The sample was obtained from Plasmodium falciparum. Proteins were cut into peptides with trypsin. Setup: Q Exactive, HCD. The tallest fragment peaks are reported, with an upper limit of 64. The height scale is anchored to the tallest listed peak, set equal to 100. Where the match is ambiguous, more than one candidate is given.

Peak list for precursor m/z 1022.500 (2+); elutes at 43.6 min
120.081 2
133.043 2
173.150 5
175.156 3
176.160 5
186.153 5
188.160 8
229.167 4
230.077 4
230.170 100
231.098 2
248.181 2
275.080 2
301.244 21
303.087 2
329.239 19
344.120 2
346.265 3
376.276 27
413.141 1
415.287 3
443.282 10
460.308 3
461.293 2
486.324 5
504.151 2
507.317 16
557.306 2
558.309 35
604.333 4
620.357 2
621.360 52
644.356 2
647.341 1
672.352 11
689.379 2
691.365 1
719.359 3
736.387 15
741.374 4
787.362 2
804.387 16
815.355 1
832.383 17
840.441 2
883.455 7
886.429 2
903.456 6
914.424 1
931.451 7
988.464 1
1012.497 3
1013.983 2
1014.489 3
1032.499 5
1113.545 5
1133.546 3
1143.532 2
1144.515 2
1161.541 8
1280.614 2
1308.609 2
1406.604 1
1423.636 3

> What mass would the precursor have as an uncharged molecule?
2042.985 Da, from (m/z − 1.00728) × 2.

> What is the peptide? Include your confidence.
[TMT6plex]-VNDNC[Carbamidomethyl]VTEFN[Deamidated]NMK[TMT6plex]
Confidence: 99%

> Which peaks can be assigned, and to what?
{"120.081": "immonium F", "133.043": "immonium C(cam)", "230.077": "int. ND", "230.170": "cleaved tag", "231.098": "int. TE", "275.080": "int. NC[Carbamidomethyl]", "301.244": "a1", "329.239": "b1", "344.120": "int. NDN", "376.276": "y1", "415.287": "a2", "443.282": "b2", "504.151": "int. NDNC[Carbamidomethyl]", "507.317": "y2", "558.309": "b3", "604.333": "y3-NH3", "621.360": "y3", "644.356": "a4", "672.352": "b4", "719.359": "y4-NH3", "736.387": "y4", "804.387": "a5", "815.355": "b5-NH3", "832.383": "b5", "883.455": "y5", "903.456": "a6", "914.424": "b6-NH3", "931.451": "b6", "1012.497": "y6", "1013.983": "p-NH3++", "1014.489": "b7-H2O", "1032.499": "b7", "1113.545": "y7", "1133.546": "a8", "1143.532": "b8-H2O", "1144.515": "b8-NH3", "1161.541": "b8", "1280.614": "a9", "1308.609": "b9", "1406.604": "b10-NH3", "1423.636": "b10"}

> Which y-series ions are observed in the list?
y1, y2, y3, y4, y5, y6 and y7.

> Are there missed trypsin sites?
None present.